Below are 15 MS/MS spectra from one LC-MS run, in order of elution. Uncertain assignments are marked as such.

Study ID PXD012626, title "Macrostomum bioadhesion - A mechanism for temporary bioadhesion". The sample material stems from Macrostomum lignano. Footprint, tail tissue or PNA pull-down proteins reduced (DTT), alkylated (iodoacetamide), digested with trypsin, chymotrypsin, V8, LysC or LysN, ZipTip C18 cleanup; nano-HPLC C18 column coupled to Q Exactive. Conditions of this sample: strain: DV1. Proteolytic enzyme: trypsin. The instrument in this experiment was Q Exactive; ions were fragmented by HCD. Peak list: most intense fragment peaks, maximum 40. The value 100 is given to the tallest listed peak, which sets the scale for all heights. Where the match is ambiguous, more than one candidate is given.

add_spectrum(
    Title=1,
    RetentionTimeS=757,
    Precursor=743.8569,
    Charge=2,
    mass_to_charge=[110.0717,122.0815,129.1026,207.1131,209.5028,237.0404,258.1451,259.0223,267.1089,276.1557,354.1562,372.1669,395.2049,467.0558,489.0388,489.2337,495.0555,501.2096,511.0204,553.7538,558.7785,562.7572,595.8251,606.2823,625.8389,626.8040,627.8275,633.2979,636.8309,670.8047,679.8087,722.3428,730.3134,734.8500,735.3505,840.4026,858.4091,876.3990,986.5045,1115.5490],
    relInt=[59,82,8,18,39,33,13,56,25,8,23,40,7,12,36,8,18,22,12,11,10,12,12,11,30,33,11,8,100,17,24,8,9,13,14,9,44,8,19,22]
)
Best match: none found

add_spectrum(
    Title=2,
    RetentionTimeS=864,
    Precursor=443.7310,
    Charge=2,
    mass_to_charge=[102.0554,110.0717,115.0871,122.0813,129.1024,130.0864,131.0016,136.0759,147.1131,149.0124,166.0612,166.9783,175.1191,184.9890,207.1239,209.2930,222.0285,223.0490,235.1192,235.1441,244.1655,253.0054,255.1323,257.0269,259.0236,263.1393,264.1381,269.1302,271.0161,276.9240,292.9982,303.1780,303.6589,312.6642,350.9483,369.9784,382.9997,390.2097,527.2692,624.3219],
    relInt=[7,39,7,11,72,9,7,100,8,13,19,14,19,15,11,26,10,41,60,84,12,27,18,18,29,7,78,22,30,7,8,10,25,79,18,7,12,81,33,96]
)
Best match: YVPHSAGR [good, 85%]
Error: +2.0 ppm
Identified fragments: 136.0759 Imm-Y, 624.3219 y6, 235.1441 a2, 390.2097 y4, 312.6642 y6(2+), 264.1381 y5(2+), 235.1192 internal-PH, 110.0717 Imm-H, 527.2692 y5, 303.6589 y6-18(2+), 175.1191 y1, 255.1323 y5-18(2+), 207.1239 internal-PH-28, 303.1780 y3, 263.1393 b2

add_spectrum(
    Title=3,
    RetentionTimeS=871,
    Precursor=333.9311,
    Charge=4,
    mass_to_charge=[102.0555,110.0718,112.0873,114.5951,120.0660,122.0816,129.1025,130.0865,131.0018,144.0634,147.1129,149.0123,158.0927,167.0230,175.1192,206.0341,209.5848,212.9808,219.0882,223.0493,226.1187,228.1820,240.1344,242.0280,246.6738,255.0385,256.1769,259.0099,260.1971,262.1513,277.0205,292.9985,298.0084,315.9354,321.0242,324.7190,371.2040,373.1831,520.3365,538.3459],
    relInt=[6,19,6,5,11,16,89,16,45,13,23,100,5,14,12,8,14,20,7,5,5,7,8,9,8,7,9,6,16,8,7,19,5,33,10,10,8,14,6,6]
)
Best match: IEKGEASDKDIK [tentative, 60%]
Identified fragments: 129.1025 y1-18, 147.1129 y1, 260.1971 y2, 130.0865 y1-17, 102.0555 Imm-E

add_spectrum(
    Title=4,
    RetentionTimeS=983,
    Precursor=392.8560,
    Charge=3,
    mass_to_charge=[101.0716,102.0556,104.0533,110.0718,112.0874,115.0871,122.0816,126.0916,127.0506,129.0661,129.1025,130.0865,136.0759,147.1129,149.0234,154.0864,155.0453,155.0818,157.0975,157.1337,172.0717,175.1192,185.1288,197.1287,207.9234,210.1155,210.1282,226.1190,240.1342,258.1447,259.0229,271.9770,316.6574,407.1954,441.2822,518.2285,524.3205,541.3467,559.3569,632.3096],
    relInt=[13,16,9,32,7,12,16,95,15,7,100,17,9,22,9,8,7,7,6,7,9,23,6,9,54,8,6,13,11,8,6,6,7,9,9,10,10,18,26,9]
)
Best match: GNMKNPQMEK [good, 85%]
Error: +2.9 ppm
Identified fragments: 129.1025 y1-18, 147.1129 y1, 130.0865 y1-17, 102.0556 Imm-E, 101.0716 Imm-Q, 518.2285 y4-17, 407.1954 y3, 172.0717 b2, 632.3096 y5, 104.0533 Imm-M, 258.1447 y2-18, 316.6574 y5(2+), 155.0453 b2-17

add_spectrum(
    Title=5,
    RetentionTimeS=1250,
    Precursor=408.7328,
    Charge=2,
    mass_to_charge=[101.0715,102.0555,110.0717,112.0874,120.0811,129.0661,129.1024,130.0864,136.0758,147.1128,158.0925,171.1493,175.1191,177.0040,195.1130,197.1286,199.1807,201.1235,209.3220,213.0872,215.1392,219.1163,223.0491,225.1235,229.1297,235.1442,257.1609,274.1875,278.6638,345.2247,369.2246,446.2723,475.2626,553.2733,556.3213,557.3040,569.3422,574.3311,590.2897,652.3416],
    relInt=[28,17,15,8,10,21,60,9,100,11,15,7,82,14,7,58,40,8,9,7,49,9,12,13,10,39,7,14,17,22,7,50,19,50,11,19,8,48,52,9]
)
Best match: LIDSAAAR [fair, 75%]
Identified fragments: 175.1191 y1, 590.2897 y6, 199.1807 a2, 475.2626 y5, 158.0925 y1-17, 229.1297 y2-17, 112.0874 Imm-R-17

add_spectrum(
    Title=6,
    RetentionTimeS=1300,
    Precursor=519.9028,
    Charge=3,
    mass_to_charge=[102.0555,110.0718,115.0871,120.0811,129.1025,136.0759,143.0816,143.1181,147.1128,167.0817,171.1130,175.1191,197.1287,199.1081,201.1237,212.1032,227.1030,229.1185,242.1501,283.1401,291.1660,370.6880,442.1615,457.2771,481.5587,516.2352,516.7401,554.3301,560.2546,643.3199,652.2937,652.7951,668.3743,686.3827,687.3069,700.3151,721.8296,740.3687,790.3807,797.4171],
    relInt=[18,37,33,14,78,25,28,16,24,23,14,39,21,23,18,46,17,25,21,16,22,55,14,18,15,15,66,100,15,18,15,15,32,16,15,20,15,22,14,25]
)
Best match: no confident match

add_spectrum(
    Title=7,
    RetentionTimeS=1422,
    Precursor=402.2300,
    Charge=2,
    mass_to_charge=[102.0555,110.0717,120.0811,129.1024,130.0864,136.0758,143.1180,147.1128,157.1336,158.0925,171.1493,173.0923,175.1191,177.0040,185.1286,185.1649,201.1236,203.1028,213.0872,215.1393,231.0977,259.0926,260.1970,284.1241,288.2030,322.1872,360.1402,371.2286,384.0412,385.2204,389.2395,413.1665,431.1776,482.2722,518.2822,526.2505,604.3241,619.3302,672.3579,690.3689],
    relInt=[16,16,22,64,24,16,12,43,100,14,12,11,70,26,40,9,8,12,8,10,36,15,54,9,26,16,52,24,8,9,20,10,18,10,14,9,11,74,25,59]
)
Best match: LATEELK [firm, 98%]
Error: +2.3 ppm
Identified fragments: 157.1336 a2, 619.3302 y5, 129.1024 y1-18, 690.3689 y6, 260.1970 y2, 360.1402 internal-TEE, 147.1128 y1, 185.1286 b2, 231.0977 internal-TE, 672.3579 y6-18, 371.2286 y3-18, 130.0864 y1-17, 389.2395 y3, 431.1776 internal-ATEE, 102.0555 Imm-E, 259.0926 internal-EE, 518.2822 y4, 203.1028 internal-TE-28, 173.0923 internal-AT, 526.2505 b5-18, 213.0872 internal-TE-18

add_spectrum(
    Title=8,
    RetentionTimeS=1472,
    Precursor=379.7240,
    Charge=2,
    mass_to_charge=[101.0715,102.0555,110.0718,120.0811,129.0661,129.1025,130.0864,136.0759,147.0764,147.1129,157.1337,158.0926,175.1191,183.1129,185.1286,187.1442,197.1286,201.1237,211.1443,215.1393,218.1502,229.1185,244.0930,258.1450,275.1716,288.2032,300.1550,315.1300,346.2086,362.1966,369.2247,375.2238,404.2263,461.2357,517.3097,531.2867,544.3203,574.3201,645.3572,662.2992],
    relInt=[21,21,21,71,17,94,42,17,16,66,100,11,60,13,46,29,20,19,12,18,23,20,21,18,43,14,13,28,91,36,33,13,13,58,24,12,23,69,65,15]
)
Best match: LAIDAGAK [firm, 99%]
Error: +0.1 ppm
Identified fragments: 157.1337 a2, 129.1025 y1-18, 346.2086 y4, 574.3201 y6, 147.1129 y1, 645.3572 y7, 461.2357 y5, 185.1286 b2, 275.1716 y3, 130.0864 y1-17, 315.1300 internal-DAGA, 218.1502 y2, 244.0930 internal-DAG, 101.0715 internal-AG-28, 229.1185 internal-ID, 201.1237 y2-17, 258.1450 y3-17, 129.0661 internal-AG, 300.1550 internal-AID

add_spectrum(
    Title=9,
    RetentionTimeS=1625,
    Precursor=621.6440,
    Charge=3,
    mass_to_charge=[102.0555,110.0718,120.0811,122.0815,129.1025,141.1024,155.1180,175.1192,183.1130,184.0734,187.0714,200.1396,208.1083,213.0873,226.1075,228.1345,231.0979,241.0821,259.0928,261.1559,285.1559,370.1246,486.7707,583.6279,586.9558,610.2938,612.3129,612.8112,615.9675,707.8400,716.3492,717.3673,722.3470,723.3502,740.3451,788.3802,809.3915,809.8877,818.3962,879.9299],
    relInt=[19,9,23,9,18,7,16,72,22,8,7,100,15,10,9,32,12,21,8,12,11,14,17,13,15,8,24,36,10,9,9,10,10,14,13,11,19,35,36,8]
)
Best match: NLGFSQEDREENIRR [fair, 80%]
Identified fragments: 200.1396 a2, 175.1192 y1, 818.3962 y13(2+), 809.8877 y13-17(2+), 228.1345 b2, 120.0811 Imm-F, 241.0821 internal-EE-18, 809.3915 y13-18(2+), 102.0555 Imm-E, 486.7707 y7(2+), 583.6279 y14(3+), 231.0979 internal-EE-28, 285.1559 b3, 615.9675 precursor-17(3+), 707.8400 y11-17(2+), 716.3492 y11(2+), 259.0928 internal-EE

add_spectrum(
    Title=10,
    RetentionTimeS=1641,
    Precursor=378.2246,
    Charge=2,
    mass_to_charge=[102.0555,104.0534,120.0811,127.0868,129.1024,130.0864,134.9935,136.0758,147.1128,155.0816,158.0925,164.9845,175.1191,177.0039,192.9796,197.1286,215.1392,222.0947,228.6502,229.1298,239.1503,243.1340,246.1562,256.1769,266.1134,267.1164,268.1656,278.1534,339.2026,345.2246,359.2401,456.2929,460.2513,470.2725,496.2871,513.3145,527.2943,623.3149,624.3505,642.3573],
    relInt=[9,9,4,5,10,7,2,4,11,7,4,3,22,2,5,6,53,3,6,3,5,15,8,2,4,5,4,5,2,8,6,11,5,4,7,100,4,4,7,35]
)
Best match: LEGPLAR [firm, 98%]
Error: +1.2 ppm
Identified fragments: 513.3145 y5, 215.1392 a2, 642.3573 y6, 175.1191 y1, 243.1340 b2, 456.2929 y4, 102.0555 Imm-E, 246.1562 y2, 496.2871 y5-17, 624.3505 y6-18, 155.0816 internal-GP, 359.2401 y3, 228.6502 y4(2+), 127.0868 internal-GP-28, 268.1656 internal-GPL, 158.0925 y1-17, 229.1298 y2-17, 339.2026 internal-GPLA

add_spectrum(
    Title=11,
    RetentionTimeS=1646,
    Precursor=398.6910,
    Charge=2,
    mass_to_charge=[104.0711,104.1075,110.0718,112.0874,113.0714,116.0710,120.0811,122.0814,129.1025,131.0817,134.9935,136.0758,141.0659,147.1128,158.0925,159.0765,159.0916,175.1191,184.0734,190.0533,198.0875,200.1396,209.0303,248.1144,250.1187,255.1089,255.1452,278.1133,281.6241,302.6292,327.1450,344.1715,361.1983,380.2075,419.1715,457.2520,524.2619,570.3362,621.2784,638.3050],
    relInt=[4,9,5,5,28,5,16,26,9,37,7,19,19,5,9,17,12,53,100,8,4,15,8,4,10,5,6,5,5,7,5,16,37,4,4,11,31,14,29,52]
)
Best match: not identified

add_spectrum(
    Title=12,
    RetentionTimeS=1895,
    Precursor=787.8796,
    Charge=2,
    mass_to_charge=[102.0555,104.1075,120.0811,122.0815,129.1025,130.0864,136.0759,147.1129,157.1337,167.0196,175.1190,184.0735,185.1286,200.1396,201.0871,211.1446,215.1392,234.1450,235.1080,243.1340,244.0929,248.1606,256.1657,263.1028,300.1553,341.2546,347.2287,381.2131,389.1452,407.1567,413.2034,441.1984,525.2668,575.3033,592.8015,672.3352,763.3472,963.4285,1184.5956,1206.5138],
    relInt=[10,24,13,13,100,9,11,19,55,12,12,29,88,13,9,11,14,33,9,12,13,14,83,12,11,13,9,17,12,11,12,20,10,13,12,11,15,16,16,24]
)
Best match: no confident match

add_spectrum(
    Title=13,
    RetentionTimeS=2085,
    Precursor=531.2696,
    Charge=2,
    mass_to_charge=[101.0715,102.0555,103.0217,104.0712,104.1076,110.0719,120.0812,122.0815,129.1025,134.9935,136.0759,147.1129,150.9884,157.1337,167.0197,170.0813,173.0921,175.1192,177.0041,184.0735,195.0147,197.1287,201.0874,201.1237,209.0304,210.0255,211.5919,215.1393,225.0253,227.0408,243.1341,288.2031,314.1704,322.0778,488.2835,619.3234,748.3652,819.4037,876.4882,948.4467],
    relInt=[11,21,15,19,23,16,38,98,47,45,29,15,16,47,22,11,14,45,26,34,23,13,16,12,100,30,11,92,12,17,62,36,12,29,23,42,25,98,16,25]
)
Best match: LEAEMAELR [firm, 99%]
Error: +2.2 ppm
Identified fragments: 819.4037 y7, 215.1393 a2, 243.1341 b2, 175.1192 y1, 619.3234 y5, 288.2031 y2, 948.4467 y8, 748.3652 y6, 488.2835 y4, 102.0555 Imm-E, 314.1704 b3

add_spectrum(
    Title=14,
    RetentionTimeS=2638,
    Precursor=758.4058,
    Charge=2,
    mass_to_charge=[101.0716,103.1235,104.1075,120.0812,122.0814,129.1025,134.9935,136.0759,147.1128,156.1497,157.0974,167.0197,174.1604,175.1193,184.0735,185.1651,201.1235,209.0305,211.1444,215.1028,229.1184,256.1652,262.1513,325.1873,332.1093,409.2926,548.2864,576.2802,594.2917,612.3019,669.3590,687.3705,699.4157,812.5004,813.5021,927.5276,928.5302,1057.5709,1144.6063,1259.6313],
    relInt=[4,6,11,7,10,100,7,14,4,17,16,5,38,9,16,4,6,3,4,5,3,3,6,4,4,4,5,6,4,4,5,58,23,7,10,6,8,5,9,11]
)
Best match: unidentified

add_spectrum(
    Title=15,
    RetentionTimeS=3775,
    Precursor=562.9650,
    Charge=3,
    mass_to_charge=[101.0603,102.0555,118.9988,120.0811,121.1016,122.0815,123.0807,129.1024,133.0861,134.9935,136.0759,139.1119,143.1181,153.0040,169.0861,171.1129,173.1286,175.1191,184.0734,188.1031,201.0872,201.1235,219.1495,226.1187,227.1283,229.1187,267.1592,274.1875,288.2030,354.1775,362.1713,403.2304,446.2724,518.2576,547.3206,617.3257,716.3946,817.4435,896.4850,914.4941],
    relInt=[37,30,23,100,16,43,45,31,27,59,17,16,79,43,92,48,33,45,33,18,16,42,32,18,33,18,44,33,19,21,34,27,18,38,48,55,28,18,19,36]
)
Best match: no confident match